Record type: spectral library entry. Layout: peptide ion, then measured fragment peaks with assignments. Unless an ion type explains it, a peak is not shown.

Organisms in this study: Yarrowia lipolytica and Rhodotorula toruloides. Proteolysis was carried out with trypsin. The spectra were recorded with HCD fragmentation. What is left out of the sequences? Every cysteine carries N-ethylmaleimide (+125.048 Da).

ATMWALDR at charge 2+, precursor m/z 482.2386
[145.096, 154] <a2>
[155.081, 34] <b2-H2O>
[159.091, 117] <immonium W>
[173.091, 138] <b2>
[175.118, 122] <y1>
[258.124, 23] <internal WA>
[286.121, 161] <b3-H2O>
[290.134, 111] <internal MW-CO>
[318.126, 77] <internal MW>
[322.162, 47] <y5-NH3 2+>
[330.676, 41] <y5 2+>
[389.165, 20] <internal MWA>
[396.197, 122] <y6 2+>
[403.229, 150] <y3>
[462.216, 31] <a4>
[473.233, 53] <prec-H2O 2+>
[474.266, 671] <y4>
[490.213, 26] <b4>
[660.345, 999] <y5>
[791.385, 531] <y6>
[892.430, 42] <y7>
Assignment confidence: 99%